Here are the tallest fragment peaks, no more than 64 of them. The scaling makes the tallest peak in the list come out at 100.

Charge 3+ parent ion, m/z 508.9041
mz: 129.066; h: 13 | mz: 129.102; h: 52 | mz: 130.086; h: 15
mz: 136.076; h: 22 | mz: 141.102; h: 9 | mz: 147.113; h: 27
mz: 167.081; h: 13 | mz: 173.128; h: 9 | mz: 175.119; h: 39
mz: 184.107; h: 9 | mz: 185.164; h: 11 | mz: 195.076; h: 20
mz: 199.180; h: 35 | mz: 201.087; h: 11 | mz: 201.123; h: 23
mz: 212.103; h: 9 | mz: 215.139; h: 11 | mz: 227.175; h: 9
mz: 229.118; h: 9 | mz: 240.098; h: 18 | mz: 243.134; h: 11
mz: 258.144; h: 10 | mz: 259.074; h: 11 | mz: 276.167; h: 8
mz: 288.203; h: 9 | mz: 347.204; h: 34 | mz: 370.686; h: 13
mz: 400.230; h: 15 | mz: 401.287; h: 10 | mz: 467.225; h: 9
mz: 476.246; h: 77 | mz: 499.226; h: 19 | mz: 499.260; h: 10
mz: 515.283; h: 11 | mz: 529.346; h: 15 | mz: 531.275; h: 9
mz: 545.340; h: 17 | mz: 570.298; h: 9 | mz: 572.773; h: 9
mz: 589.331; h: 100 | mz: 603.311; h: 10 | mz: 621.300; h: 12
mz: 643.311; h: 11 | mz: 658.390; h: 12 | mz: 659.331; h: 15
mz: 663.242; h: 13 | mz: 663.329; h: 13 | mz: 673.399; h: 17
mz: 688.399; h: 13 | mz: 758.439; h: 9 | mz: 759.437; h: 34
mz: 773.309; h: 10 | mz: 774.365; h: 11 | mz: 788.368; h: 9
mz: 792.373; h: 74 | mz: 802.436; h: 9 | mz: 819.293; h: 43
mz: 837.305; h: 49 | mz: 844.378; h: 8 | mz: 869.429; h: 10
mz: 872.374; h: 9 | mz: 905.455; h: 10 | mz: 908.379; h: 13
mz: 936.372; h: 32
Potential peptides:
1) ERM[Oxidation]DDSSVLEATR (prob. 0.99)
Formula: C59H101N19O26S
Monoisotopic mass: 1523.6886 Da
Precursor error: +1.2 ppm
Matched intensity: 36%
Backbone bonds with an ion: 7 of 12
Explained peaks: 175.119 -> y1+ | 276.167 -> y2+ | 347.204 -> y3+ | 476.246 -> y4+ | 589.331 -> y5+ | 663.242 -> b5+ | 688.399 -> y6+ | 773.309 -> b7-CH4SO+ | 819.293 -> b7-H2O+ | 837.305 -> b7+ | 872.374 -> b8-CH4SO+ | 908.379 -> a8+ | 936.372 -> b8+

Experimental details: Origin (species): Homo sapiens. The sample: material: gel band of OGT protein; extract: SDS-PAGE in-gel trypsin digest. The proteins were cleaved with trypsin. The instrument was Orbitrap Fusion Lumos, and the fragmentation method was HCD.